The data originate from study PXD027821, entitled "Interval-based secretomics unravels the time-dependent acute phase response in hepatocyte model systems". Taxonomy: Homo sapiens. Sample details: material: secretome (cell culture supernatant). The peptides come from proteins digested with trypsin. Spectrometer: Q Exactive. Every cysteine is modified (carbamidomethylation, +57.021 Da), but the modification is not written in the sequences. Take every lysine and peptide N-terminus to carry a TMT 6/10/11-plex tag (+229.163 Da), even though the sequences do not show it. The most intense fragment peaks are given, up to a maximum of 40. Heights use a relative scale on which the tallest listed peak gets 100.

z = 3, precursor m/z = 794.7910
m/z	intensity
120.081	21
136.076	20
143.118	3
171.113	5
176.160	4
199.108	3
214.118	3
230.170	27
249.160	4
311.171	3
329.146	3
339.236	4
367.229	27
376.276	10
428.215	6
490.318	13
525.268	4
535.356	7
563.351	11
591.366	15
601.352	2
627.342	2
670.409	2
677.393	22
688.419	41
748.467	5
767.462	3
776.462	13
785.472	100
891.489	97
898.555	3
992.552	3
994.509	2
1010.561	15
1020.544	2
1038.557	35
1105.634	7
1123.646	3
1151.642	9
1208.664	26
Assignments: y1 376.276 | y2 490.318 | y3 591.366 | y4 688.419 | y5 785.472 | y6 898.555 | b1 367.229 | b3 563.351 | b4 677.393 | b5 776.462 | b6 891.489 | b7 1038.557 | b8 1151.642 | b9 1208.664 | y4-H2O 670.409 | y5-H2O 767.462 | b7-H2O 1020.544 | a1 339.236 | a3 535.356 | a5 748.467 | a7 1010.561 | a8 1123.646 | int(LG-CO) 143.118 | int(LG) 171.113 | int(PT) 199.108 | int(VN) 214.118 | int(PVN) 311.171 | int(NVD) 329.146 | int(VNVD) 428.215 | int(PVNVD) 525.268 | F immonium 120.081 | Y immonium 136.076 | intact tag 230.170
Call: HPVNVDFLGIYIPPTNK - firm, 99%
Modified residues: only the fixed ones
Chemical formula: C107[13C]8H178N24[15N]2O28
Theoretical neutral mass: 2381.3513 Da
Matched intensity: 96%
Bonds covered: 14 of 16
Measured neutral mass: 2381.351 Da